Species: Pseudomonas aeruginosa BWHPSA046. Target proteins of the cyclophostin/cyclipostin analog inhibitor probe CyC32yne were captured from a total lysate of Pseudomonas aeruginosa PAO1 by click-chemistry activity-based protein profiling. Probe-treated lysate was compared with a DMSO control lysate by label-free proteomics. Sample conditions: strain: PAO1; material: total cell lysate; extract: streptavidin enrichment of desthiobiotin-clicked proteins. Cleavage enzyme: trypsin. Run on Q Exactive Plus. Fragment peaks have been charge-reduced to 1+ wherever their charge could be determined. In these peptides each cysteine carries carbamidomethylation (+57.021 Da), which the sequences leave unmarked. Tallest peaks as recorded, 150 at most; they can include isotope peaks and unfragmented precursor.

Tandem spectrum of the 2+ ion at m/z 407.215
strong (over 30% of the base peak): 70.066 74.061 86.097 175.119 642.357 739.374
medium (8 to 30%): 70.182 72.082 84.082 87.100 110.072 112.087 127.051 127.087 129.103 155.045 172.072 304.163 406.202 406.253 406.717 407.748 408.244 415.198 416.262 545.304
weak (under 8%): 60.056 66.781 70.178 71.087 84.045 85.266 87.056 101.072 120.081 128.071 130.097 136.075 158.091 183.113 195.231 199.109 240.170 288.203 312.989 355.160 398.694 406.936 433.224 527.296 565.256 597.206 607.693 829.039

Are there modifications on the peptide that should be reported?
Nope.

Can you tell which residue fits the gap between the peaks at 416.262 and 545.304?
The difference is 129.042, which corresponds to glutamate (E), residue mass 129.043.

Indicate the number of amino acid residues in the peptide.
Length: 7 residues.

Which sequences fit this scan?
GNPEQIR 0.98

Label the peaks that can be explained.
70.066,imm. P
84.045,imm. E-H2O
86.097,imm. L/I
87.056,imm. N
87.100,imm. L/I M+1
101.072,imm. Q
112.087,imm. R-NH3
155.045,b2-NH3
158.091,y1-NH3
172.072,b2
175.119,y1
288.203,y2
355.160,int(PEQ)
416.262,y3
527.296,y4-H2O
545.304,y4
642.357,y5
739.374,y6-NH3

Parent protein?
ABC transporter ATP-binding protein (lptB_1, A0A072ZWP2), residues 266 to 272; number of other genes with the same peptide: 1.